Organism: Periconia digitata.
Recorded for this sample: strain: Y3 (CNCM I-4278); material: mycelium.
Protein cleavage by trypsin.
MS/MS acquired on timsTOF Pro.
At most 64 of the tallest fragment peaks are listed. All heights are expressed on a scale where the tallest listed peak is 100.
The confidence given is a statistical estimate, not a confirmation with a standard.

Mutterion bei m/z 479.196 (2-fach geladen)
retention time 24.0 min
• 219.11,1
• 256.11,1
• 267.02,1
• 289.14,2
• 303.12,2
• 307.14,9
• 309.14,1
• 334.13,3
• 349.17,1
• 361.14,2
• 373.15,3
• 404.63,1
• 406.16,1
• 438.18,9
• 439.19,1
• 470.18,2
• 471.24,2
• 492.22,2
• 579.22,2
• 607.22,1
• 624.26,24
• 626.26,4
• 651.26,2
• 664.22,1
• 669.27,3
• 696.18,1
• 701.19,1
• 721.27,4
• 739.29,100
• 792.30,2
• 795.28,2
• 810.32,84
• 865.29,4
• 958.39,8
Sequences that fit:
1) FADWMC[Carbamidomethyl]K (99%)
Modified residues: carbamidomethylation on C6
Share of listed intensity explained: 85%
Backbone bonds with an ion: 5 of 6
Species: Periconia digitata
Marked peaks:
• 219.11,1 = b2+
• 256.11,1 = none
• 267.02,1 = none
• 289.14,2 = none
• 303.12,2 = none
• 307.14,9 = y2+
• 309.14,1 = none
• 334.13,3 = b3+
• 349.17,1 = none
• 361.14,2 = y5-H2O++
• 373.15,3 = ADW internal
• 404.63,1 = none
• 406.16,1 = none
• 438.18,9 = y3+
• 439.19,1 = none
• 470.18,2 = precursor-H2O++
• 471.24,2 = none
• 492.22,2 = none
• 579.22,2 = none
• 607.22,1 = y4-NH3+
• 624.26,24 = y4+
• 626.26,4 = none
• 651.26,2 = b5+
• 664.22,1 = none
• 669.27,3 = none
• 696.18,1 = none
• 701.19,1 = none
• 721.27,4 = y5-H2O+
• 739.29,100 = y5+
• 792.30,2 = y6-H2O+
• 795.28,2 = none
• 810.32,84 = y6+
• 865.29,4 = none
• 958.39,8 = none